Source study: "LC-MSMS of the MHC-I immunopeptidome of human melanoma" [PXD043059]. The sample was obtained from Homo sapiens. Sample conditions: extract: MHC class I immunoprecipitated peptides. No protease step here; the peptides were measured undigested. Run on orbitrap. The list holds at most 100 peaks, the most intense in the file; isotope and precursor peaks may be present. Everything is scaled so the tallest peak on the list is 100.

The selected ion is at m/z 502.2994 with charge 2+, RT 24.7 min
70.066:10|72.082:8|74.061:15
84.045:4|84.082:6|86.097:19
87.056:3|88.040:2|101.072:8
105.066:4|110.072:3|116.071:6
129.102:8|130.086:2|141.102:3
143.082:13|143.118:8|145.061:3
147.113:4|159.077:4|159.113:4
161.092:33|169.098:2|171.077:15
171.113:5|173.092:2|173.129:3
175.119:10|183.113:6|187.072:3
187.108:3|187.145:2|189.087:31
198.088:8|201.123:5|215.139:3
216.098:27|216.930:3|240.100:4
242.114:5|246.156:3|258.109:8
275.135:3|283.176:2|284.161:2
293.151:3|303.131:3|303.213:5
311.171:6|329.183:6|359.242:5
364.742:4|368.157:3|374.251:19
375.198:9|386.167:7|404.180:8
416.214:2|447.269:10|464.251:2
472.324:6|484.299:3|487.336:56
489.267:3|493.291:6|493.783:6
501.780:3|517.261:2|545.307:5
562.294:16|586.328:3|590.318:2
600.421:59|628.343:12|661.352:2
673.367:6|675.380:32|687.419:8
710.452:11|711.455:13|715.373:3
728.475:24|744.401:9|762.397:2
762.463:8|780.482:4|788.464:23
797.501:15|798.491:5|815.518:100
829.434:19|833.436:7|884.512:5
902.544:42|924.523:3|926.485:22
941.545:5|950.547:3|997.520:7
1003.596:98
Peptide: TSSQILARK - almost certain
Modifications: none; Error: +2.0 ppm; Explained intensity: 63%; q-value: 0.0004; Protein match: Hairy/enhancer-of-split related with YRPW motif protein 1 (HEY1, Q9Y5J3); Organism: Homo sapiens; Precursor neutral mass: 1002.584 Da; Residues whose order the peaks leave open: none
Peak labels: a1 (74.06), immonium Q-NH3 (84.05), immonium K-NH3 (84.08), immonium L/I (86.10), immonium Q (101.07), y1-H2O (129.10), y1-NH3 (130.09), y1 (147.11), a2 (161.09), b2-H2O (171.08), b2 (189.09), internal SQ-H2O (198.09), internal SQ (216.10), b3-H2O (258.11), internal SSQ (303.13), y2 (303.21), internal SQI-H2O (311.17), internal SQI (329.18), y6++ (364.74), y3 (374.25), b4-H2O (386.17), b4 (404.18), internal SSQI (416.21), y4 (487.34), a5 (489.27), precursor-H2O++ (493.29), precursor-NH3++ (493.78), b5 (517.26), y5 (600.42), y6-NH3 (711.46), y6 (728.48), y7-H2O (797.50), y7-NH3 (798.49), y7 (815.52), y8 (902.54), precursor (1003.60)